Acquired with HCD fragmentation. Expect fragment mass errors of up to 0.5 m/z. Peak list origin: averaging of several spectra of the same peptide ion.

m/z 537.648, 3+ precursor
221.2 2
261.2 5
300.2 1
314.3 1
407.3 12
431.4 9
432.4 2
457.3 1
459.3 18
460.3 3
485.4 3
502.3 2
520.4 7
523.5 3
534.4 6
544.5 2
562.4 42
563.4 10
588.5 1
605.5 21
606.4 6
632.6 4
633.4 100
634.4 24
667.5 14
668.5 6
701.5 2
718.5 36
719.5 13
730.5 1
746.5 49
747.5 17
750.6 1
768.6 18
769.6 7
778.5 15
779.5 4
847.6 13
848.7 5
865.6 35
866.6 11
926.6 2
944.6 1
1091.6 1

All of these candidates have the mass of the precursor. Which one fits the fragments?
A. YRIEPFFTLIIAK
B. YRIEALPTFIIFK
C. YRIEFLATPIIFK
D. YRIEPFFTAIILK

Option B. Per candidate, the matched b and y ions number 1 for A, 10 for B, 5 for C and 2 for D.

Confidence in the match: confident, 99%
Explained peaks:
- 407.3: y3
- 520.4: y4
- 667.5: y5
- 768.6: y6
- 865.6: y7
- 562.4: b4
- 633.4: b5
- 746.5: b6
- 944.6: b8
- 1091.6: b9
- 847.6: y7-H2O
- 544.5: b4-H2O
- 534.4: a4
- 605.5: a5
- 563.4: b4 iso1
- 634.4: b5 iso1
- 668.5: y5 iso1
- 747.5: b6 iso1
- 769.6: y6 iso1
- 848.7: y7-H2O iso1
- 866.6: y7 iso1